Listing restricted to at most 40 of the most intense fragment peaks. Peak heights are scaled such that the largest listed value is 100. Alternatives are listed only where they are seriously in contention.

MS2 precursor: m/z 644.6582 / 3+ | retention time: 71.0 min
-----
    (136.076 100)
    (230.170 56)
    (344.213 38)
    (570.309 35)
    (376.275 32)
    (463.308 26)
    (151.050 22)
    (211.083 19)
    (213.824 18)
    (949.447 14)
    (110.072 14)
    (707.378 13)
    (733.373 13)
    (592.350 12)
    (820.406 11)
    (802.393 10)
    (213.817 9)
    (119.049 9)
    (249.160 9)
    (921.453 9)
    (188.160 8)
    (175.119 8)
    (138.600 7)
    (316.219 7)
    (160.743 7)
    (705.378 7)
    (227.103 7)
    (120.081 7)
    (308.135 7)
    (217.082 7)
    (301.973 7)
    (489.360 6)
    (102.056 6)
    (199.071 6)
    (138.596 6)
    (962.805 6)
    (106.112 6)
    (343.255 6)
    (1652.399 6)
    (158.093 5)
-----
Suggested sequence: [TMT6plex]-NPEYSEYLDESK[TMT6plex]
Chance of being right: 0.99
Modifications: a TMT 6/10/11-plex tag on the N-terminus and a TMT 6/10/11-plex tag on K12
Chemical formula: C80[13C]8H132N16[15N]2O30
Calculated monoisotopic mass: 1930.9566 Da
Bond coverage: 9 of 11
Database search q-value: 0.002
Protein: Insulator binding factor 1, isoform A (Ibf1, Q9VHG5)
Neutral mass: 1930.953 Da
Peak labels: y1 (376.275), y2 (463.308), y3 (592.350), y4 (707.378), b1 (344.213), b3 (570.309), b4 (733.373), b5 (820.406), b6 (949.447), b5-H2O (802.393), a1 (316.219), a4 (705.378), a6 (921.453), SE-H2O internal (199.071), SE internal (217.082), PE internal (227.103), imm. E (102.056), imm. Y (136.076), tag ion (230.170)

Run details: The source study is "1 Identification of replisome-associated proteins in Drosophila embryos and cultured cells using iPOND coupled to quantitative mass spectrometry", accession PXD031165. Species of origin: Drosophila melanogaster. The sample: material: whole embryos; time: 3-5 h after egg laying (post-MZT); extract: iPOND streptavidin pull-down of EdU-labelled nascent chromatin; multiplexed conditions: EdU pulse and thymidine chase replicates. The protease here was trypsin. The spectra were recorded with HCD fragmentation.